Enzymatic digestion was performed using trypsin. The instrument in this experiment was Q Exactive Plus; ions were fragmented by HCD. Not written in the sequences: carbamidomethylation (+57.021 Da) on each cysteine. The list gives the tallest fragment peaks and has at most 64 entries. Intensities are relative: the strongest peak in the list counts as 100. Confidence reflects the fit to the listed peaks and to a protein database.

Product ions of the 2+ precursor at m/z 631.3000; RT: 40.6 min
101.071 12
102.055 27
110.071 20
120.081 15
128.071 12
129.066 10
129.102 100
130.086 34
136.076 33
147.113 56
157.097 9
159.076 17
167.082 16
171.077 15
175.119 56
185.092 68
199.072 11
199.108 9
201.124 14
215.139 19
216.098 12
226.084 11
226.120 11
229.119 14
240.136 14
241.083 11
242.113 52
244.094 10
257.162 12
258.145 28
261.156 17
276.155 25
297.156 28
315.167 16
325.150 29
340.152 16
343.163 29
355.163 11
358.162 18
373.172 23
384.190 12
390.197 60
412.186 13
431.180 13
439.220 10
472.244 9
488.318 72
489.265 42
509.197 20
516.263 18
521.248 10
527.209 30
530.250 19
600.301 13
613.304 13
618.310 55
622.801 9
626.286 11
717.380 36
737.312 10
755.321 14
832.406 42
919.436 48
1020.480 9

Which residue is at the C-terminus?
K = lysine.

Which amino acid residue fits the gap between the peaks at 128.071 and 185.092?
The gap amounts to 57.021; the matching residue is glycine (G) at residue mass 57.021.

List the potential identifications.
[Formyl]-VGGTSDVEVNEK [90%]

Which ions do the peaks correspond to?
102.055 E immonium
128.071 b1
129.102 y1-H2O
130.086 y1-NH3
147.113 y1
157.097 a2
159.076 internal GT
167.082 b2-H2O
185.092 b2
201.124 internal VE-CO
216.098 internal GGT
226.084 internal NE-H2O
229.119 internal VE
242.113 b3
244.094 internal NE
258.145 y2-H2O
276.155 y2
315.167 a4
325.150 b4-H2O
343.163 b4
373.172 y3-NH3
390.197 y3
412.186 b5-H2O
431.180 internal SDVE
472.244 y4-NH3
489.265 y4
527.209 b6-H2O
530.250 y10-H2O(2+)
600.301 y5-H2O
618.310 y5
626.286 b7-H2O
717.380 y6
755.321 b8-H2O
832.406 y7
919.436 y8
1020.480 y9